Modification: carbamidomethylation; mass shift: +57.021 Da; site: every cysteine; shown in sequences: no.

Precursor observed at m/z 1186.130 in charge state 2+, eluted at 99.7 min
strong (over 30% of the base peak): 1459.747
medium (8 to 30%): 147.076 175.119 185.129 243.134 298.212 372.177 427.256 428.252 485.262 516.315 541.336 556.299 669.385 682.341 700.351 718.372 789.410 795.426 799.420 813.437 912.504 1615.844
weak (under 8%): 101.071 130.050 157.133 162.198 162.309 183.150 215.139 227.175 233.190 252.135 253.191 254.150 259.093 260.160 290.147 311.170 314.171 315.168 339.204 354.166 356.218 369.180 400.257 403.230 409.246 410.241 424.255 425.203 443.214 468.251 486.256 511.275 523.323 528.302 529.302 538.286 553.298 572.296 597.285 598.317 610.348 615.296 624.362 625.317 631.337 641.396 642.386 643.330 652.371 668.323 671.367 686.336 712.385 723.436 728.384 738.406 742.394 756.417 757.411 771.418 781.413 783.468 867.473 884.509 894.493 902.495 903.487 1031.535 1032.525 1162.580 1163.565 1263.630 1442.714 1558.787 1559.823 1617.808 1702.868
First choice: ALLEELSGVPVTMEIASDLLDR
Match confidence: confident, 99%
Could also be: -
Chemical formula: C103H175N25O36S | Calculated mass: 2370.2352 Da | Intensity explained: 64% | Bond coverage: 19 of 21 | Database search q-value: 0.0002 | Residues the ladder does not order: A1-L2, P10-V11
Annotation: 1459.747 y_13, 372.177 internal LEE, 556.299 b_5, 799.420 y_15-H2O²⁺, 912.504 b_9, 175.119 y_1, 243.134 internal LE, 813.437 b_8, 185.129 b_2, 516.315 y_4, 669.385 b_6, 485.262 internal LLEE, 298.212 b_3, 789.410 y_7, 427.256 b_4, 795.426 b_8-H2O, 718.372 y_6, 1615.844 y_15, 1702.868 y_16, 259.093 internal EE, 894.493 b_9-H2O, 902.495 y_8, 1263.630 y_11, 756.417 b_7, 538.286 b_5-H2O, 314.171 internal EIA, 1031.535 y_9, 290.147 y_2, 528.302 a_5, 738.406 b_7-H2O, 884.509 a_9, 409.246 b_4-H2O, 354.166 internal LEE-H2O, 356.218 internal LLE, 1162.580 y_10, 403.230 y_3, 215.139 internal LE-CO, 157.133 a_2, 227.175 internal LL, 631.337 y_5, 254.150 internal GVP, 1442.714 y_13-NH3

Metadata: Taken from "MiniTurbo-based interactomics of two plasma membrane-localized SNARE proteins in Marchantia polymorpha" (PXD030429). Taxon: Marchantia polymorpha. The study sets up miniTurbo-based proximity biotin labelling in the liverwort Marchantia polymorpha, using the plasma membrane SNARE proteins MpSYP12A and MpSYP13B as baits. Streptavidin pulldowns are compared with a Myc co-immunoprecipitation approach to identify candidate interactors of each SNARE. Proteolysis: trypsin. Mass spectrometer Q Exactive, fragmentation HCD.